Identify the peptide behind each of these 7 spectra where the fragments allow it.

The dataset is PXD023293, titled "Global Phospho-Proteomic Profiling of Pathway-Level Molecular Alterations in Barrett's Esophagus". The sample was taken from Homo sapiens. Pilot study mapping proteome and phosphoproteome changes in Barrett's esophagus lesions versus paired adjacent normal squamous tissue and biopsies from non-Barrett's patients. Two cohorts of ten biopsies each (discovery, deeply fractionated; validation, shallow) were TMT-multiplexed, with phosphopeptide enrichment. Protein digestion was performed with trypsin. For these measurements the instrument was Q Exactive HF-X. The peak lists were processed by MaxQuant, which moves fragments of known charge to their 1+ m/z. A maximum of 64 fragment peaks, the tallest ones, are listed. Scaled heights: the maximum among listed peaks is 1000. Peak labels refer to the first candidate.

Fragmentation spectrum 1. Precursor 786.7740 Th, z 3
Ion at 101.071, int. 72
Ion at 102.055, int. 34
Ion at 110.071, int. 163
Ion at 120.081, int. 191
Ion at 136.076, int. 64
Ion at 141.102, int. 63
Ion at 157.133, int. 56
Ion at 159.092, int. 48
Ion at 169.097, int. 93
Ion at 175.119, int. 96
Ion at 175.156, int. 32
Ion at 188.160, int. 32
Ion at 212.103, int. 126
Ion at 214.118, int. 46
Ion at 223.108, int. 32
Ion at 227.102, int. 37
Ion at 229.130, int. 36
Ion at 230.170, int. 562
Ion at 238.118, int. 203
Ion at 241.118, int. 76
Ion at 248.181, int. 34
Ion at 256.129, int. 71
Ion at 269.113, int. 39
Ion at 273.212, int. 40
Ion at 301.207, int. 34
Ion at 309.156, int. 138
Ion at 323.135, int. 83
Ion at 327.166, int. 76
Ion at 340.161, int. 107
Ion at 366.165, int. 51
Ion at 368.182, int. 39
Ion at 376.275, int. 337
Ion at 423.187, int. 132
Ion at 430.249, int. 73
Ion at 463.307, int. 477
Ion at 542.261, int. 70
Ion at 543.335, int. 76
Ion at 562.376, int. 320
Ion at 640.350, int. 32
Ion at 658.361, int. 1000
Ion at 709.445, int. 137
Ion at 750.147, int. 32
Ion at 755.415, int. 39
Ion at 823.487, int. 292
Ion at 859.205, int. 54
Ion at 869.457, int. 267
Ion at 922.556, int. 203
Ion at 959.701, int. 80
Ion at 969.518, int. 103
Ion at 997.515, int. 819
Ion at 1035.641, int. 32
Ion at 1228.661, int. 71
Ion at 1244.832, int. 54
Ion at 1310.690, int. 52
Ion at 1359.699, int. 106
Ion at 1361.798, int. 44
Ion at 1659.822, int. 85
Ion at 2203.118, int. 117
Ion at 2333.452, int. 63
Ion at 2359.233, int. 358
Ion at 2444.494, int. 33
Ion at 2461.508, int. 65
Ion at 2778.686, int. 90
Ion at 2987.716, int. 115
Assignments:
376.275: y1
463.307: y2
562.376: y3
709.445: y4
823.487: y5
922.556: y6
1035.641: y7
1361.798: y11
301.207: b1
430.249: b2
543.335: b3
658.361: b4
755.415: b5
869.457: b6
997.515: b7
640.350: b4-H2O
273.212: a1
969.518: a7
141.102: internal PA-CO
169.097: internal PA
212.103: internal PN
214.118: internal VN
238.118: internal PAS-H2O
256.129: internal PAS
327.166: internal PASA
340.161: internal PNQ
101.071: Imm-Q
102.055: Imm-E
120.081: Imm-F
230.170: whole tag
Top hit: (+229.16)-AELDPNQPASAIVNFVSK(+229.16)
Confidence in the match: confident
Calculated mass: 2357.2997 Da

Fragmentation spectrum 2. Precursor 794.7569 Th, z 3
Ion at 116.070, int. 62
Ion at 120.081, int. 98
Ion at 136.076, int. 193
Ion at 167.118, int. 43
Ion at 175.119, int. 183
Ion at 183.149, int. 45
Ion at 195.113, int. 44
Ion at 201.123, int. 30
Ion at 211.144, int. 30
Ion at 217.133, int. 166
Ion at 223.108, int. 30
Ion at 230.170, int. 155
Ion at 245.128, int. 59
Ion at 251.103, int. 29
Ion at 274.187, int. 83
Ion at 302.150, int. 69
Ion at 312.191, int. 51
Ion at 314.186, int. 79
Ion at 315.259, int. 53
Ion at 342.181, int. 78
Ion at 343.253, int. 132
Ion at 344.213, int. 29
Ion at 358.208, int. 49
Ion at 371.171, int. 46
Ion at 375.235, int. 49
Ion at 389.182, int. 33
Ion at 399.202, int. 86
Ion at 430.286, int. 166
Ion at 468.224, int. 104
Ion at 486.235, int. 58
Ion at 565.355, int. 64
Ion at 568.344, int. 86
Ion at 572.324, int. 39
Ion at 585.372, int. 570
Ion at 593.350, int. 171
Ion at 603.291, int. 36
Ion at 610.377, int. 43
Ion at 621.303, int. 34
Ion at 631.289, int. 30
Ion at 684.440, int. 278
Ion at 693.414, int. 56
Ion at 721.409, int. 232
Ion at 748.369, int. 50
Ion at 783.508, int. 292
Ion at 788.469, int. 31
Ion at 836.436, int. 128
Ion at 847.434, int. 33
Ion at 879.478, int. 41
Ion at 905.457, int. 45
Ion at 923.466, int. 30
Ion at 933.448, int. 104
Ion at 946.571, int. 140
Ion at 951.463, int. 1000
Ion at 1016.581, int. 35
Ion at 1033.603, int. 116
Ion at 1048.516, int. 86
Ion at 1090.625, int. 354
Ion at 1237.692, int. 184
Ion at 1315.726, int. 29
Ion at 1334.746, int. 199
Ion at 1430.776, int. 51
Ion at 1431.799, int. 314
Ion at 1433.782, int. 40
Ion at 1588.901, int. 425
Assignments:
175.119: y1
274.187: y2
375.235: y3
585.372: y5
684.440: y6
783.508: y7
946.571: y8
1033.603: y9
1090.625: y10
1237.692: y11
1334.746: y12
1431.799: y13
343.253: b1
430.286: b2
593.350: b3
721.409: b4
836.436: b5
951.463: b6
1048.516: b7
358.208: y3-NH3
568.344: y5-NH3
1016.581: y9-NH3
933.448: b6-H2O
315.259: a1
565.355: a3
693.414: a4
923.466: a6
167.118: internal PP-CO
183.149: internal PI-CO
195.113: internal PP
201.123: internal TV
211.144: internal PI
217.133: internal PF-CO
223.108: internal SY-CO
245.128: internal PF
251.103: internal SY
302.150: internal PFG
312.191: internal PIT
342.181: internal PPF
389.182: internal PFGS
399.202: internal PPFG
486.235: internal PPFGS
120.081: Imm-F
136.076: Imm-Y
230.170: whole tag
Top hit: (+229.16)-LSYQN(+0.98)DPPFGSYVVPITVR
Confidence in the match: confident
Calculated mass: 2381.2470 Da

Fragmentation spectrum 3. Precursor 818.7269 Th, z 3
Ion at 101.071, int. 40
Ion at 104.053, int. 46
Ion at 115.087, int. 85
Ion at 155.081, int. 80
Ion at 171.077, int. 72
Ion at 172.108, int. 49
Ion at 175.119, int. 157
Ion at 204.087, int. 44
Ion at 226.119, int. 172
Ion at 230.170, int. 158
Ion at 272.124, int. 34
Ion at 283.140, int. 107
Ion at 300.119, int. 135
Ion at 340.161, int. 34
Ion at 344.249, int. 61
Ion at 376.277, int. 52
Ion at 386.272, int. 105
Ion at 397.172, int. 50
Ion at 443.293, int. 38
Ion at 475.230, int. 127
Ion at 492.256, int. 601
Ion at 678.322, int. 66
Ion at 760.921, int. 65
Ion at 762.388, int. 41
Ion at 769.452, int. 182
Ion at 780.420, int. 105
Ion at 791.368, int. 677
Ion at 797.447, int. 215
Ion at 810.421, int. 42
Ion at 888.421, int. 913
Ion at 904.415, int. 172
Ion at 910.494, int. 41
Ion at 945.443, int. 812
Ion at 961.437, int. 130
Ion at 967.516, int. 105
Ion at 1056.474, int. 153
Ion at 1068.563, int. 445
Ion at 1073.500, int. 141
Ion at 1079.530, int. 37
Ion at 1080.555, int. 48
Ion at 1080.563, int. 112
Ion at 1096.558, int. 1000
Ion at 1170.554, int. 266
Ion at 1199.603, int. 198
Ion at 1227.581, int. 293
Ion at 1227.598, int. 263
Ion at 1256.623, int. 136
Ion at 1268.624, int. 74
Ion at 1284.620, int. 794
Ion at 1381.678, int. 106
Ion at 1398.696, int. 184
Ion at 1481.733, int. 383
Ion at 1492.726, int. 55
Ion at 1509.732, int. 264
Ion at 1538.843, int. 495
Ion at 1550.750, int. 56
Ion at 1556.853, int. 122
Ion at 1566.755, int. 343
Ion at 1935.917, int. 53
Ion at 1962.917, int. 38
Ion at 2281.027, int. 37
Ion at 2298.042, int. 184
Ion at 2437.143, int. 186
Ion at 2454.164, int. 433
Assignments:
175.119: y1
492.256: y4
678.322: y6
791.368: y7
888.421: y8
945.443: y9
1073.500: y10
1170.554: y11
1227.581: y12
386.272: b1
443.293: b2
797.447: b6
910.494: b7
967.516: b8
1096.558: b9
1227.598: b10
1284.620: b11
1381.678: b12
1509.732: b13
1566.755: b14
1962.917: b18
475.230: y4-NH3
1056.474: y10-NH3
780.420: b6-NH3
1079.530: b9-NH3
769.452: a6
1068.563: a9
1199.603: a10
1256.623: a11
1481.733: a13
2454.164: precursor
155.081: internal GP
171.077: internal GP(+15.99)
226.119: internal PQ
283.140: internal GPQ
300.119: internal P(+15.99)GE
340.161: internal GPQG
397.172: internal PP(+15.99)GE
101.071: Imm-Q
104.053: Imm-M
230.170: whole tag
Top hit: (+229.16)-RGP(+15.99)P(+15.99)GAP(+15.99)GEMGPQGPP(+15.99)GEP(+15.99)GFR
Confidence in the match: leaning

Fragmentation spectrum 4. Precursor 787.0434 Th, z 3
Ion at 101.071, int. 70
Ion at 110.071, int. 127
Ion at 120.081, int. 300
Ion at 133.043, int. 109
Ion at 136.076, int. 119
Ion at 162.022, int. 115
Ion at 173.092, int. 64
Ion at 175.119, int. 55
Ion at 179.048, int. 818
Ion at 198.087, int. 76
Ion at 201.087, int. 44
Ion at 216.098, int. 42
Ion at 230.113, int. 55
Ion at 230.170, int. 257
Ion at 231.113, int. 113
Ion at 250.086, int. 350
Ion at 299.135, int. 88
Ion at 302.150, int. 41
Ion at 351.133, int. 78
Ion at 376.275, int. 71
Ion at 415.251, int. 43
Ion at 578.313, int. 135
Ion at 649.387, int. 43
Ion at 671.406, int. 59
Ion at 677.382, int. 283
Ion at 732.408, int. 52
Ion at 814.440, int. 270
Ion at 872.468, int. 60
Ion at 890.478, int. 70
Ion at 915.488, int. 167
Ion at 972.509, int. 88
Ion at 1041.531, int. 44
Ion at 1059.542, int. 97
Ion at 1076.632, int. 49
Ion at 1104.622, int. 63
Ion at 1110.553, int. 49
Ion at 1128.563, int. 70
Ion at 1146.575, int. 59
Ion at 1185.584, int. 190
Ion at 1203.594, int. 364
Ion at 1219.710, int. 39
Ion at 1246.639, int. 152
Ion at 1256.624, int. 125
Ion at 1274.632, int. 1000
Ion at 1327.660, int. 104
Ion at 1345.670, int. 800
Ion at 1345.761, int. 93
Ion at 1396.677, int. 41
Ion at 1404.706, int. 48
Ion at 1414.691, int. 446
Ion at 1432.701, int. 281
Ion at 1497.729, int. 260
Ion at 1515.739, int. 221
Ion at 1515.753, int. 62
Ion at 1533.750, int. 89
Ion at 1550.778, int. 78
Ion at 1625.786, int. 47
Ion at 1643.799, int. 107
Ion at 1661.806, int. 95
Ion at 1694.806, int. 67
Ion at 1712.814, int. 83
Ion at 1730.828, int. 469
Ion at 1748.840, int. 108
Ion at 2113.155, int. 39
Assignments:
179.048: y1
250.086: y2
351.133: y3
415.251: b2
578.313: b3
677.382: b4
814.440: b5
915.488: b6
972.509: b7
1059.542: b8
1146.575: b9
1203.594: b10
1274.632: b11
1345.670: b12
1432.701: b13
1533.750: b14
1661.806: b15
1748.840: b16
1041.531: b8-H2O
1128.563: b9-H2O
1185.584: b10-H2O
1256.624: b11-H2O
1327.660: b12-H2O
1414.691: b13-H2O
1515.739: b14-H2O
1643.799: b15-H2O
1730.828: b16-H2O
649.387: a4
1246.639: a11
1404.706: a13
173.092: internal TA
198.087: internal QS-H2O
216.098: internal QS
230.113: internal TQ
101.071: Imm-Q
110.071: Imm-H
120.081: Imm-F
133.043: Imm-C(cam)
136.076: Imm-Y
230.170: whole tag
Top hit: (+229.16)-GQYVHTGSSGAASTQSLFTAC(+57.02)
Confidence in the match: confident
Calculated mass: 2358.1113 Da

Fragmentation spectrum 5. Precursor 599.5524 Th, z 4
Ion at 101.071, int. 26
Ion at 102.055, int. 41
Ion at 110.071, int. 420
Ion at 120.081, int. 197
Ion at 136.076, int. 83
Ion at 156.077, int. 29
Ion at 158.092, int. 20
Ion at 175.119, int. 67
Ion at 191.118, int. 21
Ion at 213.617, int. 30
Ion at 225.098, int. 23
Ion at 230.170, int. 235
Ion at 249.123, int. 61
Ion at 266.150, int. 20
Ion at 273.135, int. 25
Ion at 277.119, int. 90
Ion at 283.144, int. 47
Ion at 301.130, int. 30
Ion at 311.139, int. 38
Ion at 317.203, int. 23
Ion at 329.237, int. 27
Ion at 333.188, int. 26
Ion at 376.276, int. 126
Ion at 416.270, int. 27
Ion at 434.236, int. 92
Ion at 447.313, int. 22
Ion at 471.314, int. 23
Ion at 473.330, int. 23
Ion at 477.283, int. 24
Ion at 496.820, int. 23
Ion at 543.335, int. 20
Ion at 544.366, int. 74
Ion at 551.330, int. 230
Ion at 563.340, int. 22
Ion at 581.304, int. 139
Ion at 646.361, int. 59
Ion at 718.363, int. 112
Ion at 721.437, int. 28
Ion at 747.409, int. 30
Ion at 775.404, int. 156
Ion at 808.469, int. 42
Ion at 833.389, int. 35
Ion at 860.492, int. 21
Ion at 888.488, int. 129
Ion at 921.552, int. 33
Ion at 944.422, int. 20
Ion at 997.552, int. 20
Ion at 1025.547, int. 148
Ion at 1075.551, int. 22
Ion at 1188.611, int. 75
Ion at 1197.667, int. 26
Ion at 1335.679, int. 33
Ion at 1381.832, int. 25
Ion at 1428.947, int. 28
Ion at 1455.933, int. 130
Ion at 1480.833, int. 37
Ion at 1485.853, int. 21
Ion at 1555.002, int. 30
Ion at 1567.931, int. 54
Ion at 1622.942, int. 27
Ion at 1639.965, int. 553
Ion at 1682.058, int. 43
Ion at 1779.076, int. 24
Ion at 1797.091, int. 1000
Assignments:
175.119: y1
333.188: y3
434.236: y4
581.304: y5
718.363: y6
833.389: y7
329.237: b1
646.361: b4
775.404: b5
888.488: b6
1025.547: b7
1188.611: b8
1335.679: b9
158.092: y1-NH3
944.422: y8-NH3
747.409: a5
860.492: a6
997.552: a7
101.071: Imm-Q
102.055: Imm-E
110.071: Imm-H
120.081: Imm-F
136.076: Imm-Y
230.170: whole tag
Top hit: (+229.16)-VTSEELHYFVQN(+0.98)HFTSAR
Confidence in the match: confident
Calculated mass: 2394.1807 Da

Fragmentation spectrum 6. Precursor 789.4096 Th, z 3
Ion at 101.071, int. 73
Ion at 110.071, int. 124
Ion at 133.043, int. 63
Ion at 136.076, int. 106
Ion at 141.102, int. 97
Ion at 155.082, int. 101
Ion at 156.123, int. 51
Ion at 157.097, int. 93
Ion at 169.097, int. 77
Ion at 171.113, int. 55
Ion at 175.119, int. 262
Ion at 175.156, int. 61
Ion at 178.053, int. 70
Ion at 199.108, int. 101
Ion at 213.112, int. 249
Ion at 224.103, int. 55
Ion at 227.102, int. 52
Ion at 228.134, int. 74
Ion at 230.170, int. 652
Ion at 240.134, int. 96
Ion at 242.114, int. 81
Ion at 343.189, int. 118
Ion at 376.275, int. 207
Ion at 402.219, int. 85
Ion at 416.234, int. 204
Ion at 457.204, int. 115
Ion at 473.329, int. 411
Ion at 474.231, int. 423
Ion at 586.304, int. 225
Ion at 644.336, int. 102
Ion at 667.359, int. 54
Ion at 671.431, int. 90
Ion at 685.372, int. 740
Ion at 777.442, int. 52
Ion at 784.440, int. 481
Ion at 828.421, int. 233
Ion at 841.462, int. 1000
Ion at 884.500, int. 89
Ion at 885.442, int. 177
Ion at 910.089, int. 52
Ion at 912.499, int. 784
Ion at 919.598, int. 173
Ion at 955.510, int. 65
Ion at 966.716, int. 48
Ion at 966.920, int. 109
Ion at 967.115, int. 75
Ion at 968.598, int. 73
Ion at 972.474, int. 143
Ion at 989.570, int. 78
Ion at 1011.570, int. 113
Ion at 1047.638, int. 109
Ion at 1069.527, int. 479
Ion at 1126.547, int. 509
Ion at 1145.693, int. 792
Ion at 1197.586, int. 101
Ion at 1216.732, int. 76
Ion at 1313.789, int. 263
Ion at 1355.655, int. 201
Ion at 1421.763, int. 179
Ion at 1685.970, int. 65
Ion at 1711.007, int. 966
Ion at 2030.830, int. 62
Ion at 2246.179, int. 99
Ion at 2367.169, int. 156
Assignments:
175.119: y1
474.231: y4
644.336: y6
828.421: y8
885.442: y9
972.474: y10
1069.527: y11
1126.547: y12
1197.586: y13
1355.655: y15
416.234: b2
586.304: b4
685.372: b5
784.440: b6
841.462: b7
912.499: b8
1011.570: b9
457.204: y4-NH3
667.359: b5-H2O
884.500: a8
155.082: internal GP
157.097: internal GV
171.113: internal AV
224.103: internal GPS-H2O
228.134: internal VGA
242.114: internal GPS
230.170: whole tag
Top hit: (+229.16)-GEP(+15.99)GVVGAVGTAGPSGPSGLP(+15.99)GER
Confidence in the match: leaning

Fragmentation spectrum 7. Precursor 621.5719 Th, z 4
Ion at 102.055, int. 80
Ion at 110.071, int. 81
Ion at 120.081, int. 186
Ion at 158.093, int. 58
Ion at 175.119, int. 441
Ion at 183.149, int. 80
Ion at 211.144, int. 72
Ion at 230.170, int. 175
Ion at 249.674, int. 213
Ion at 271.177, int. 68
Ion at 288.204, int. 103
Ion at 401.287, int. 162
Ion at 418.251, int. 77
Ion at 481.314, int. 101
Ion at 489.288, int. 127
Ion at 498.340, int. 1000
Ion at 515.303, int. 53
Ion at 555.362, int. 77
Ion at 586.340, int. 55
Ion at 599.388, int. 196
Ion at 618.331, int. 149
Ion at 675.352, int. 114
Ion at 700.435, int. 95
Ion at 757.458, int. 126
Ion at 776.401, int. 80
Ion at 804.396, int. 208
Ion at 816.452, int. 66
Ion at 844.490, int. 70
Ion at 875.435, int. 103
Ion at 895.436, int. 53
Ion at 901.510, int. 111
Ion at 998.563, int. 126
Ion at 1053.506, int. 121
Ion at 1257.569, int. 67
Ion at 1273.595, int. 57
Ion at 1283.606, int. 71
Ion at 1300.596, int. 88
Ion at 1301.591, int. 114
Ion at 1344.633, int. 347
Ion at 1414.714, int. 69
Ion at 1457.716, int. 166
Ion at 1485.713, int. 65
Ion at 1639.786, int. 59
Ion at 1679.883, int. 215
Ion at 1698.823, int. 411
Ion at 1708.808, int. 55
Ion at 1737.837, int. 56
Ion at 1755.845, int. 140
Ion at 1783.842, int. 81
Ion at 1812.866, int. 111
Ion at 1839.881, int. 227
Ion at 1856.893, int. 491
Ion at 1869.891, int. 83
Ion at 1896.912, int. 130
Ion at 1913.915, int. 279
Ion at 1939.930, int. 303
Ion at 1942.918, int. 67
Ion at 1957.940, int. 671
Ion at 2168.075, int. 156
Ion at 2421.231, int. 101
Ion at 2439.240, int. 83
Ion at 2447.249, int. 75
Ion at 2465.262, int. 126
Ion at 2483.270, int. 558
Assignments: -
Top hit: no reliable match